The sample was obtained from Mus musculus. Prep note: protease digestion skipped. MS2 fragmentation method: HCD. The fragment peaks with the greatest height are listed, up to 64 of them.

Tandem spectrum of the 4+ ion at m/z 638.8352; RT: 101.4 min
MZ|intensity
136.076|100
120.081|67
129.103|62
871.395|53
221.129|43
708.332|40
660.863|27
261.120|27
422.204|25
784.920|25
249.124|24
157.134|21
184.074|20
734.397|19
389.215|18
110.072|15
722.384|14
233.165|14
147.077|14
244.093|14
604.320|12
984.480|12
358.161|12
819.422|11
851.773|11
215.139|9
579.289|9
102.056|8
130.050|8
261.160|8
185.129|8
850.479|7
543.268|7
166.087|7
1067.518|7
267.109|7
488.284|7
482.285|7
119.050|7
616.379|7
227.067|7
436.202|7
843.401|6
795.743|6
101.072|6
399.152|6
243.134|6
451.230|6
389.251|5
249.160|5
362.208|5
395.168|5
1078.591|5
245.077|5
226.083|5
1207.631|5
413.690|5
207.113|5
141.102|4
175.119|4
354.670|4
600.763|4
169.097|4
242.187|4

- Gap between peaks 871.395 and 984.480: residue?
  gap=113.085; residue=leucine or isoleucine (L/I); residue mass=113.084

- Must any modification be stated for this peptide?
  Nope.

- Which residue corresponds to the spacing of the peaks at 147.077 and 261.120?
  Gap of 114.043 observed, consistent with residue mass 114.043 for asparagine (N).

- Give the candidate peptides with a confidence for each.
  ALEHQEYITFLEDLKSFVKNQ (near certain)

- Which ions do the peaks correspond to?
  136.076 immonium Y
120.081 immonium F
871.395 b7
221.129 int. TF-CO
708.332 b6
660.863 y11++
261.120 y2
784.920 y13++
249.124 int. TF
157.134 a2
734.397 y12++
389.215 y3
110.072 immonium H
722.384 y6
233.165 int. FL-CO
147.077 y1
244.093 y2-NH3
604.320 y10++
984.480 b8
358.161 int. LED
215.139 int. IT
579.289 b5
102.056 immonium E
130.050 y1-NH3
261.160 int. FL
185.129 b2
850.479 y7
543.268 b9++
1067.518 b9-H2O
267.109 int. EH
488.284 y4
482.285 y8++
227.067 int. ED-H2O
436.202 b7++
843.401 b14-NH3++
101.072 immonium Q
243.134 int. LE
451.230 b4
362.208 int. ITF
395.168 int. EHQ
1078.591 y9
245.077 int. ED
1207.631 y10
354.670 b6++
242.187 int. LK